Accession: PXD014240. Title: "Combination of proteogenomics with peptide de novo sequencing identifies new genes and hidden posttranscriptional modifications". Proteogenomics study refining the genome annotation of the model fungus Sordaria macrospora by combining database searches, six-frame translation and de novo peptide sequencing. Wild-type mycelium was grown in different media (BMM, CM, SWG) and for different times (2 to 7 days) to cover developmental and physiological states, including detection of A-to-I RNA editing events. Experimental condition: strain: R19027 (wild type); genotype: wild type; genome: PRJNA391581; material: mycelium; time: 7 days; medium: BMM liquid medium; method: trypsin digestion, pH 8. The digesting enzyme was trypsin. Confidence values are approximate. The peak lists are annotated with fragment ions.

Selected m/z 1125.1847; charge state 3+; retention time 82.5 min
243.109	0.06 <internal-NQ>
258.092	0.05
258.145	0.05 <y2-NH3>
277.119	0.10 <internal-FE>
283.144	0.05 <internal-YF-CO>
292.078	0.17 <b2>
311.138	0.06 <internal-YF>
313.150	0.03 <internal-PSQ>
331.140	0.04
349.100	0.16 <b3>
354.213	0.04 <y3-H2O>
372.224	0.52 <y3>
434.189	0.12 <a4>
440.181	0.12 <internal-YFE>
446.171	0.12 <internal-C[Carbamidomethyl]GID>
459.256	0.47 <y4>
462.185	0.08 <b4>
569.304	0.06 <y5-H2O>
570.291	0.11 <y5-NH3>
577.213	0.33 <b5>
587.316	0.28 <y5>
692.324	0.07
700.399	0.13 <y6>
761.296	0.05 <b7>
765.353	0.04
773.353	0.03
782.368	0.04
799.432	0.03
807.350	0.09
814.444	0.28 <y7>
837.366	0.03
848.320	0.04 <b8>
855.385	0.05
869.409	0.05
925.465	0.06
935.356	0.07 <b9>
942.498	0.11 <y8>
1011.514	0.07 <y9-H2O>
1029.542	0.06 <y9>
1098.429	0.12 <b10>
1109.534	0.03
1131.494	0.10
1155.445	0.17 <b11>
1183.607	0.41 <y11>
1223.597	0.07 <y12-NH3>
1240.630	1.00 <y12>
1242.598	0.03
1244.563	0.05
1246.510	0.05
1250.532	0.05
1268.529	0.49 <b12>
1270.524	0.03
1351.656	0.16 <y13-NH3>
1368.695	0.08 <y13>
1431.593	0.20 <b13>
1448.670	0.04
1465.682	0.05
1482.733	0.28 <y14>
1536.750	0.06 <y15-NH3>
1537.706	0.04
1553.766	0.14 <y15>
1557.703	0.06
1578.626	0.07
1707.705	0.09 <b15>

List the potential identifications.
MC[Carbamidomethyl]GIDPSSSYGIYFEIANQGGPSQNIQSPQK, 0.99

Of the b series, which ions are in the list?
b2, b3, b4, b5, b7, b8, b9, b10, b11, b12, b13 and b15.